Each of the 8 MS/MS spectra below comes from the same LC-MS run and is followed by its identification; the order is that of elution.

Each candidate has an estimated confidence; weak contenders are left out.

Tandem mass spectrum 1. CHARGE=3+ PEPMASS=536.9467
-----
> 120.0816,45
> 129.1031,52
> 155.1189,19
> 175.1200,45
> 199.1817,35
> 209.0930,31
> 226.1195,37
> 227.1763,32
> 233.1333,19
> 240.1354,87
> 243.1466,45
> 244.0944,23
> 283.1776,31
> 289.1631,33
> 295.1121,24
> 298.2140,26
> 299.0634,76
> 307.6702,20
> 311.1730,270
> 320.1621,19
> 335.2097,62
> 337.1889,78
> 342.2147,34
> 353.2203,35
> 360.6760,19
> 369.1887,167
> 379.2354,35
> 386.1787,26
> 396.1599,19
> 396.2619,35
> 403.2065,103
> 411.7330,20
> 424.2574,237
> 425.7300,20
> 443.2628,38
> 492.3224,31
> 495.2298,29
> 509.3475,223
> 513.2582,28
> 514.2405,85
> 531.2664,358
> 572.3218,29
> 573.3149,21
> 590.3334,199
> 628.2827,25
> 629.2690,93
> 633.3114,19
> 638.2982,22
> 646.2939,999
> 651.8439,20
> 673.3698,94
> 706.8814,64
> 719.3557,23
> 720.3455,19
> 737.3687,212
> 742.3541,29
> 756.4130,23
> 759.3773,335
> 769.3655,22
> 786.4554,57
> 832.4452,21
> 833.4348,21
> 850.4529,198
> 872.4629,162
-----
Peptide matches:
#1 NKVTFM[Oxidation]LLDQNNR - 98%
Ion assignments: 175.1200 (y1), 289.1631 (y2), 403.2065 (y3), 531.2664 (y4), 646.2939 (y5), 759.3773 (y6), 872.4629 (y7), 243.1466 (b2), 342.2147 (b3), 443.2628 (b4), 590.3334 (b5), 737.3687 (b6), 369.1887 (b6²⁺), 850.4529 (b7), 425.7300 (b7²⁺), 386.1787 (y3-NH3), 513.2582 (y4-H2O), 514.2405 (y4-NH3), 628.2827 (y5-H2O), 629.2690 (y5-NH3), 742.3541 (y6-NH3), 226.1195 (b2-NH3), 572.3218 (b5-H2O), 673.3698 (b6-CH4SO), 719.3557 (b6-H2O), 720.3455 (b6-NH3), 360.6760 (b6-NH3²⁺), 786.4554 (b7-CH4SO), 832.4452 (b7-H2O), 833.4348 (b7-NH3), 199.1817 (LL-CO internal), 227.1763 (LL internal), 244.0944 (DQ internal), 295.1121 (FM[Oxidation] internal), 396.1599 (TFM[Oxidation] internal), 495.2298 (VTFM[Oxidation] internal), 120.0816 (F immonium)

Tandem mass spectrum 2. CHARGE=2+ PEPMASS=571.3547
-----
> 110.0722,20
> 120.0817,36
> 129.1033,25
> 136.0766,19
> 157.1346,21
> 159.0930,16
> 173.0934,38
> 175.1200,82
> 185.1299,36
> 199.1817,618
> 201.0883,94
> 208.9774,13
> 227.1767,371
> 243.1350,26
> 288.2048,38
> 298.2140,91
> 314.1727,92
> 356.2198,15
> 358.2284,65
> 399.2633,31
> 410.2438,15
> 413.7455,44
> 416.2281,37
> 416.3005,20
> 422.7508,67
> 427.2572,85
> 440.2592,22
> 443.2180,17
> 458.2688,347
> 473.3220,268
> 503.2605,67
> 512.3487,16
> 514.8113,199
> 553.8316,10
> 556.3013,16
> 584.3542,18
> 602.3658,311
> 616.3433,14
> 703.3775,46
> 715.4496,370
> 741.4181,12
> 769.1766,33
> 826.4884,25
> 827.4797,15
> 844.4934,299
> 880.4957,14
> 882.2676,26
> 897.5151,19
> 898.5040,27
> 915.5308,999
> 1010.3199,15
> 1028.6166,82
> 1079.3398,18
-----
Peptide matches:
#1 LLAELEGKLR - 99%
Ion assignments: 175.1200 (y1), 288.2048 (y2), 416.3005 (y3), 473.3220 (y4), 602.3658 (y5), 715.4496 (y6), 358.2284 (y6²⁺), 844.4934 (y7), 422.7508 (y7²⁺), 915.5308 (y8), 458.2688 (y8²⁺), 1028.6166 (y9), 514.8113 (y9²⁺), 227.1767 (b2), 298.2140 (b3), 427.2572 (b4), 584.3542 (y5-H2O), 826.4884 (y7-H2O), 413.7455 (y7-H2O²⁺), 897.5151 (y8-H2O), 898.5040 (y8-NH3), 199.1817 (a2), 399.2633 (a4), 157.1346 (LA-CO internal), 173.0934 (AE-CO internal), 185.1299 (LA internal), 201.0883 (AE internal), 243.1350 (EL internal), 314.1727 (LAE internal), 443.2180 (AELE internal)

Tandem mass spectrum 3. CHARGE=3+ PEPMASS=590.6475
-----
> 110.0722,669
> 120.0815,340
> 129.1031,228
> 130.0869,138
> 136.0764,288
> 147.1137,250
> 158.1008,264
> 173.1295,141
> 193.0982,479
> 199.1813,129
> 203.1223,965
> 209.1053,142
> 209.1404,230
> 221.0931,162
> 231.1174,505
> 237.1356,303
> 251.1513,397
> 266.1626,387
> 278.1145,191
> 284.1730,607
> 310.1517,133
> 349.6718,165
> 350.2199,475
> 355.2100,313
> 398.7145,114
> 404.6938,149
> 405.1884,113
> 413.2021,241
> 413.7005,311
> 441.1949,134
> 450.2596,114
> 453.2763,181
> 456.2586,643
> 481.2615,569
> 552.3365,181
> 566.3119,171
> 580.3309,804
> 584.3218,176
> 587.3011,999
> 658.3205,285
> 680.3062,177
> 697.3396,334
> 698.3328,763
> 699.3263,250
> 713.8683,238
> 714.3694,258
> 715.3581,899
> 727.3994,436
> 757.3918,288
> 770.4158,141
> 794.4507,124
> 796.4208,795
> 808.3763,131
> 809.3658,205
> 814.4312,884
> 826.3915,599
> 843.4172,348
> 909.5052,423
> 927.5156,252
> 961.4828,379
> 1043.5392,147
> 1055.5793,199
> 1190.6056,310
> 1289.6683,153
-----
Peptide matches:
#1 MVIHVFSLQQMTAHK - 99%
Ion assignments: 147.1137 (y1), 284.1730 (y2), 355.2100 (y3), 456.2586 (y4), 587.3011 (y5), 715.3581 (y6), 843.4172 (y7), 1043.5392 (y9), 1190.6056 (y10), 1289.6683 (y11), 713.8683 (y12²⁺), 770.4158 (y13²⁺), 231.1174 (b2), 481.2615 (b4), 580.3309 (b5), 727.3994 (b6), 814.4312 (b7), 927.5156 (b8), 1055.5793 (b9), 129.1031 (y1-H2O), 130.0869 (y1-NH3), 266.1626 (y2-H2O), 698.3328 (y6-NH3), 349.6718 (y6-NH3²⁺), 826.3915 (y7-NH3), 413.7005 (y7-NH3²⁺), 796.4208 (b7-H2O), 398.7145 (b7-H2O²⁺), 909.5052 (b8-H2O), 203.1223 (a2), 552.3365 (a5), 209.1053 (AH internal), 209.1404 (HV-CO internal), 237.1356 (HV internal), 251.1513 (IH internal), 310.1517 (TAH internal), 350.2199 (VIH internal), 441.1949 (MTAH internal), 110.0722 (H immonium), 120.0815 (F immonium), 714.3694 (y12²⁺ iso1)

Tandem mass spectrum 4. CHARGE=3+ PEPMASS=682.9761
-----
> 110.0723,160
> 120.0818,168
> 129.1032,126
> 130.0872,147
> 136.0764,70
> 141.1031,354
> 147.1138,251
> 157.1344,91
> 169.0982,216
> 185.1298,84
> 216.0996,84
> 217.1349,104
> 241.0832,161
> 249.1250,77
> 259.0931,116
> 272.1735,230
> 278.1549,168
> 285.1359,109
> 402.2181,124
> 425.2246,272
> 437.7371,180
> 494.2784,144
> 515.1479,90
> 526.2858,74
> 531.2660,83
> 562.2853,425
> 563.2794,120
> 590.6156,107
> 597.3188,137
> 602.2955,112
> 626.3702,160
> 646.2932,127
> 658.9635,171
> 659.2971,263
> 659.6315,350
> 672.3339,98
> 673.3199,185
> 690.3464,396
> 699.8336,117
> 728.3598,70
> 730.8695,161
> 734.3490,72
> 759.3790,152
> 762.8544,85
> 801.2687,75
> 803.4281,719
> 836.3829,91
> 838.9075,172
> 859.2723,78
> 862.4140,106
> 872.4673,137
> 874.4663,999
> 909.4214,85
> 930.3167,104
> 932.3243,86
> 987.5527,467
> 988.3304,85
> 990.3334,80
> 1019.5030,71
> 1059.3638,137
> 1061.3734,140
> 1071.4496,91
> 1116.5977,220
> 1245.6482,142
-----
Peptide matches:
#1 [Acetyl]-APC[Carbamidomethyl]SESQEELALQHFMK - 90%
Ion assignments: 147.1138 (y1), 278.1549 (y2), 425.2246 (y3), 562.2853 (y4), 690.3464 (y5), 803.4281 (y6), 402.2181 (y6²⁺), 874.4663 (y7), 437.7371 (y7²⁺), 987.5527 (y8), 494.2784 (y8²⁺), 1116.5977 (y9), 1245.6482 (y10), 730.8695 (y12²⁺), 838.9075 (y14²⁺), 129.1032 (y1-H2O), 130.0872 (y1-NH3), 673.3199 (y5-NH3), 157.1344 (LA-CO internal), 185.1298 (LA internal), 216.0996 (SQ internal), 241.0832 (EE-H2O internal), 259.0931 (EE internal), 285.1359 (HF internal), 110.0723 (H immonium), 120.0818 (F immonium)
Probable co-eluting peptide: VTFM[Oxidation]LLDQNNR (2+), giving 531.2660 (y4), 646.2932 (y5), 759.3790 (y6), 872.4673 (y7), 1019.5030 (y8)

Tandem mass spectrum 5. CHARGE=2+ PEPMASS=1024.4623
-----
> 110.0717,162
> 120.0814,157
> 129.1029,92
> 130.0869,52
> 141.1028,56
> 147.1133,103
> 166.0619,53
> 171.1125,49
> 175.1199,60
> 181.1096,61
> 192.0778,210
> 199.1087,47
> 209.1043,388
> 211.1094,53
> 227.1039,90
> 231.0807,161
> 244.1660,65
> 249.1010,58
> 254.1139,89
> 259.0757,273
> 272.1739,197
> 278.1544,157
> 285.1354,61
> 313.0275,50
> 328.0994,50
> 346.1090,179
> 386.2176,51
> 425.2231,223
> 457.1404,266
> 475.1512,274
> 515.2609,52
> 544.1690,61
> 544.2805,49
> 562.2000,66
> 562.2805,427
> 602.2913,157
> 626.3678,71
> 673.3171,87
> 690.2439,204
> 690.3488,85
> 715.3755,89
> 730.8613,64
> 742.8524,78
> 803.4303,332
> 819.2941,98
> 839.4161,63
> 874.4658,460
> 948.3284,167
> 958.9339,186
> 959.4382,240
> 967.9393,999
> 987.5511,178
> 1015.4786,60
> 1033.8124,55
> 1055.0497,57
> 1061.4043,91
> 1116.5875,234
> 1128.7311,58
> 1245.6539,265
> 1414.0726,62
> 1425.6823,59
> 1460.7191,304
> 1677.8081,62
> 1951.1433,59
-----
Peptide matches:
#1 [Carbamyl]-APC[Carbamidomethyl]SESQEELALQHFMK - 90%
Ion assignments: 147.1133 (y1), 278.1544 (y2), 425.2231 (y3), 562.2805 (y4), 690.3488 (y5), 803.4303 (y6), 874.4658 (y7), 987.5511 (y8), 1116.5875 (y9), 1245.6539 (y10), 1460.7191 (y12), 730.8613 (y12²⁺), 1061.4043 (b9), 129.1029 (y1-H2O), 130.0869 (y1-NH3), 673.3171 (y5-NH3), 958.9339 (y16-NH3²⁺), 1015.4786 (precursor-H2O²⁺), 110.0717 (H immonium), 120.0814 (F immonium), 959.4382 (y16-NH3²⁺ iso1)

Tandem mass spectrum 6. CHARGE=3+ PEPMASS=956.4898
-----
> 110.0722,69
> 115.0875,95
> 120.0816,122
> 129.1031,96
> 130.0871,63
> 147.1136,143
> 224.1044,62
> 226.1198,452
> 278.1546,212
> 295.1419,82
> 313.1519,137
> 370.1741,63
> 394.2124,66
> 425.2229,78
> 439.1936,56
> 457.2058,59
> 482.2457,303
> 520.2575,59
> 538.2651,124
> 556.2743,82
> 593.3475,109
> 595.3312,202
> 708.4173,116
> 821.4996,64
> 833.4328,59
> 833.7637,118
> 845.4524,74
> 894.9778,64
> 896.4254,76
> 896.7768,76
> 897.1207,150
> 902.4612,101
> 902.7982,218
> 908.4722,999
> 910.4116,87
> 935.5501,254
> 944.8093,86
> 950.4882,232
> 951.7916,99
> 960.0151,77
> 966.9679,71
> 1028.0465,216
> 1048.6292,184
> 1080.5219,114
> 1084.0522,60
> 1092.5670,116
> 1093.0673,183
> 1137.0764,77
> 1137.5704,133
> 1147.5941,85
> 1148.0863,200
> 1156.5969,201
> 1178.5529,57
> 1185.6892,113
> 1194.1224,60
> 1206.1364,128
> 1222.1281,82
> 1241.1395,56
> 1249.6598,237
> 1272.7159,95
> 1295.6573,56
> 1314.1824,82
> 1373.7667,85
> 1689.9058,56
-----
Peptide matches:
#1 GSPQSVQEHEVTSQTSHLNLLLGFMK - 99%
Ion assignments: 147.1136 (y1), 278.1546 (y2), 425.2229 (y3), 482.2457 (y4), 595.3312 (y5), 708.4173 (y6), 821.4996 (y7), 935.5501 (y8), 1048.6292 (y9), 1185.6892 (y10), 593.3475 (y10²⁺), 1272.7159 (y11), 1373.7667 (y12), 1689.9058 (y15), 845.4524 (y15²⁺), 1028.0465 (y18²⁺), 1092.5670 (y19²⁺), 1156.5969 (y20²⁺), 1206.1364 (y21²⁺), 1249.6598 (y22²⁺), 908.4722 (y24³⁺), 370.1741 (b4), 457.2058 (b5), 556.2743 (b6), 1178.5529 (b11), 910.4116 (b17²⁺), 966.9679 (b18²⁺), 1080.5219 (b20²⁺), 1137.0764 (b21²⁺), 1222.1281 (b23²⁺), 1295.6573 (b24²⁺), 129.1031 (y1-H2O), 130.0871 (y1-NH3), 1084.0522 (y19-NH3²⁺), 1147.5941 (y20-H2O²⁺), 1148.0863 (y20-NH3²⁺), 1241.1395 (y22-NH3²⁺), 224.1044 (b3-H2O), 439.1936 (b5-H2O), 538.2651 (b6-H2O), 950.4882 (precursor-H2O³⁺), 226.1198 (PQ internal), 295.1419 (SPQ-H2O internal), 313.1519 (SPQ internal), 110.0722 (H immonium), 120.0816 (F immonium), 1093.0673 (y19²⁺ iso1), 1137.5704 (b21²⁺ iso1)

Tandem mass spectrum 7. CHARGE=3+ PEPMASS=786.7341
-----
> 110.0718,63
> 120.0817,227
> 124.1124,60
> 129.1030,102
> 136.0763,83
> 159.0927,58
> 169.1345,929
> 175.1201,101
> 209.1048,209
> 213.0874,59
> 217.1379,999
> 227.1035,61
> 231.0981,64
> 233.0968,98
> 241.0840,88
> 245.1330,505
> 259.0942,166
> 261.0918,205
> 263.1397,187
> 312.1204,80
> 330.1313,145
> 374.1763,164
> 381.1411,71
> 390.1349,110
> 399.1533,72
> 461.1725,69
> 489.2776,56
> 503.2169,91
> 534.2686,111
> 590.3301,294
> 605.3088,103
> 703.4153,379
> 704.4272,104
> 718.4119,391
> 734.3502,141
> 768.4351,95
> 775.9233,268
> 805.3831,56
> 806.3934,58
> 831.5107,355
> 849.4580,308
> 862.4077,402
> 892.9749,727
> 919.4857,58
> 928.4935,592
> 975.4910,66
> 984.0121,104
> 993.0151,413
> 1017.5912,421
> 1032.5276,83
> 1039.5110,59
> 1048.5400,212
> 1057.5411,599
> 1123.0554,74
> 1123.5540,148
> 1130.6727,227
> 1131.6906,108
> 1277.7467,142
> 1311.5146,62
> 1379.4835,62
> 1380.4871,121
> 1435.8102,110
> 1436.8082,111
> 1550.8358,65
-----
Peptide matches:
#1 LMEEASFDGTFLWKITNVTR - 99%
Ion assignments: 175.1201 (y1), 489.2776 (y4), 590.3301 (y5), 703.4153 (y6), 831.5107 (y7), 1017.5912 (y8), 1130.6727 (y9), 1277.7467 (y10), 1435.8102 (y12), 718.4119 (y12²⁺), 1550.8358 (y13), 775.9233 (y13²⁺), 849.4580 (y14²⁺), 892.9749 (y15²⁺), 928.4935 (y16²⁺), 993.0151 (y17²⁺), 1057.5411 (y18²⁺), 1123.0554 (y19²⁺), 245.1330 (b2), 374.1763 (b3), 503.2169 (b4), 919.4857 (y16-H2O²⁺), 984.0121 (y17-H2O²⁺), 1048.5400 (y18-H2O²⁺), 217.1379 (a2), 231.0981 (EE-CO internal), 233.0968 (ME-CO internal), 241.0840 (EE-H2O internal), 259.0942 (EE internal), 261.0918 (ME internal), 312.1204 (EEA-H2O internal), 330.1313 (EEA internal), 390.1349 (MEE internal), 461.1725 (MEEA internal), 120.0817 (F immonium), 159.0927 (W immonium), 1123.5540 (y19²⁺ iso1), 1436.8082 (y12 iso1)

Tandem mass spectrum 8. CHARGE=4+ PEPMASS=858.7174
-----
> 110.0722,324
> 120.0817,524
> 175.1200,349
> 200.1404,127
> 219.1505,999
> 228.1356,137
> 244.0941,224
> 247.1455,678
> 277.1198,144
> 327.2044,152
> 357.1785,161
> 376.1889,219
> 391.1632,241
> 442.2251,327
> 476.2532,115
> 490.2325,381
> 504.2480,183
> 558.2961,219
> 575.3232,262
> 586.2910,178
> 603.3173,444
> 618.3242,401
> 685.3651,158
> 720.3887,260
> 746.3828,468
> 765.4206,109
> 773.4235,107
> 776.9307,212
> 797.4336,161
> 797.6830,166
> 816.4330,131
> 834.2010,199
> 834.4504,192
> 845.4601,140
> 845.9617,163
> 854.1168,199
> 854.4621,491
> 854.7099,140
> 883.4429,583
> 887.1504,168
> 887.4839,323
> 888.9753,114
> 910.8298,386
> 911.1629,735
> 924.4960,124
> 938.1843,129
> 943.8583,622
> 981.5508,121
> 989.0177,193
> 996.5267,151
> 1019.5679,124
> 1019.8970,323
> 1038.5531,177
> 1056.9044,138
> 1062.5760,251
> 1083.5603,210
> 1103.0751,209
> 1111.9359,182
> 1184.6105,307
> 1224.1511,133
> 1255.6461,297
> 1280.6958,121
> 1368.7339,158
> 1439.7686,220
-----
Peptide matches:
#1 VFENIVAVLNKEVEASHLALATSIHQSQLDR - 99%
Ion assignments: 175.1200 (y1), 618.3242 (y5), 746.3828 (y6), 883.4429 (y7), 442.2251 (y7²⁺), 996.5267 (y8), 1083.5603 (y9), 1184.6105 (y10), 1255.6461 (y11), 1368.7339 (y12), 1439.7686 (y13), 720.3887 (y13²⁺), 776.9307 (y14²⁺), 845.4601 (y15²⁺), 888.9753 (y16²⁺), 924.4960 (y17²⁺), 989.0177 (y18²⁺), 1038.5531 (y19²⁺), 1103.0751 (y20²⁺), 1224.1511 (y22²⁺), 816.4330 (y22³⁺), 1280.6958 (y23²⁺), 887.1504 (y24³⁺), 910.8298 (y25³⁺), 943.8583 (y26³⁺), 981.5508 (y27³⁺), 1019.5679 (y28³⁺), 1062.5760 (y29³⁺), 247.1455 (b2), 376.1889 (b3), 490.2325 (b4), 603.3173 (b5), 773.4235 (b7), 586.2910 (b5-NH3), 685.3651 (b6-NH3), 219.1505 (a2), 575.3232 (a5), 854.4621 (precursor-NH3⁴⁺), 200.1404 (NI-CO internal), 228.1356 (NI internal), 244.0941 (EN internal), 277.1198 (FE internal), 327.2044 (NIV internal), 357.1785 (ENI internal), 391.1632 (FEN internal), 504.2480 (FENI internal), 110.0722 (H immonium), 120.0817 (F immonium), 845.9617 (y15²⁺ iso1), 854.7099 (precursor-NH3⁴⁺ iso1), 887.4839 (y24³⁺ iso1), 911.1629 (y25³⁺ iso1), 1019.8970 (y28³⁺ iso1)

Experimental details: Derived from Homo sapiens. For digestion, trypsin was used. The method of fragmentation was HCD.